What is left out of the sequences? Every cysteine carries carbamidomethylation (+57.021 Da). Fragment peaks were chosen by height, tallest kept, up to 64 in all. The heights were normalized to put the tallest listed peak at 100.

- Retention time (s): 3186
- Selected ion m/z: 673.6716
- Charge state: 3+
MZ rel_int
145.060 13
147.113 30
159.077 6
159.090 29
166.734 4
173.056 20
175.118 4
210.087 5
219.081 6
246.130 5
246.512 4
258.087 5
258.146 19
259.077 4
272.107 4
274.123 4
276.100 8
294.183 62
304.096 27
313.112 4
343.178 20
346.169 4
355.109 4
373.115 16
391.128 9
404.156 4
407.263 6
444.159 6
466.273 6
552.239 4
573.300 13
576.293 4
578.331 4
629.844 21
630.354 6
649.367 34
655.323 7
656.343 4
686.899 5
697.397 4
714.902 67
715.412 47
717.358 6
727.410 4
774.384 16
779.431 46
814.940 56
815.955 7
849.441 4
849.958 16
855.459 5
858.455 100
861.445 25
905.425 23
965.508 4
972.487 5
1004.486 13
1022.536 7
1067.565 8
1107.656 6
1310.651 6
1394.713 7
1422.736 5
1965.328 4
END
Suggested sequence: DGMSAEGLLRQPDAGNIFK
Assignment confidence: secure
Modifications: none | Monoisotopic mass: 2017.9891 Da | Matched intensity: 63% | Backbone bonds with an ion: 13 of 18 | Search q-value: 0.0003 | Protein's organism: Rattus norvegicus | Order taken from the database: D1-G2, G7-L8, R10-Q11, P12-D13, G15-N16
Marked peaks: y1 at 147.113 | y2 at 294.183 | y3 at 407.263 | y5 at 578.331 | y6 at 649.367 | y8 at 861.445 | y10++ at 573.300 | y11++ at 629.844 | y13++ at 714.902 | y14++ at 779.431 | y15++ at 814.940 | y16++ at 858.455 | b2 at 173.056 | b3 at 304.096 | b4 at 391.128 | y9-NH3 at 972.487 | y16-H2O++ at 849.441 | b4-H2O at 373.115 | b5-H2O at 444.159 | a2 at 145.060 | a3 at 276.100 | internal SA at 159.077 | internal MS at 219.081

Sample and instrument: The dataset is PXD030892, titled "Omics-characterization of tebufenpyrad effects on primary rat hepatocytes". Sample: Rattus norvegicus. Experimental condition: treatment: vehicle (DMSO); dose: 0 µM (1% DMSO); time: 24 h. The peptides come from proteins digested with trypsin. Source instrument: Q Exactive.